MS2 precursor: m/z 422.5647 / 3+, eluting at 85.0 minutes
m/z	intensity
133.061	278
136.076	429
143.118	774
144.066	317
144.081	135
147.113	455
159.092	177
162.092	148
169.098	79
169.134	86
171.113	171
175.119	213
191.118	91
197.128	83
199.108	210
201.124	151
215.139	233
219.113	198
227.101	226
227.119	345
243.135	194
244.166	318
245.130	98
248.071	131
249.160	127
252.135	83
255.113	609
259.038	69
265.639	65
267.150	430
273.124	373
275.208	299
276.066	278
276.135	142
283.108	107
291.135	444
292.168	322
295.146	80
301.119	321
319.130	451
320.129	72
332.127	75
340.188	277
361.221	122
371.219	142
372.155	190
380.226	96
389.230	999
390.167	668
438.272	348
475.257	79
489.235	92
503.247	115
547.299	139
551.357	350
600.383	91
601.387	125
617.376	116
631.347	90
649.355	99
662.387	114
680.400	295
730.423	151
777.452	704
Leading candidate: [+42.0106]-EFAVPEIYKK 0.75
Observed mass: 1264.672 Da
Fragment assignments:
136.08	immonium Y
143.12	int. AV-CO
144.07	a1
147.11	y1
169.13	int. VP-CO
171.11	int. AV
191.12	int. FA-CO
197.13	int. VP
199.11	int. PE-CO
215.14	int. EI-CO
219.11	int. FA
227.10	int. PE
243.14	int. EI
275.21	y2
291.14	a2
292.17	int. YK
301.12	b2-H2O
319.13	b2
340.19	int. PEI
372.16	b3-H2O
380.23	y6-H2O++
389.23	y6++
390.17	b3
438.27	y3
489.24	b4
503.25	int. PEIY
551.36	y4
631.35	int. PEIYK
662.39	y5-H2O
680.40	y5
777.45	y6

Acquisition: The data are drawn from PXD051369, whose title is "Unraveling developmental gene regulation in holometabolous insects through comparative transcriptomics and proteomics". The sample material stems from Bombyx mori. Enzyme: trypsin. Note that the data were acquired on Orbitrap Exploris 480 with HCD fragmentation.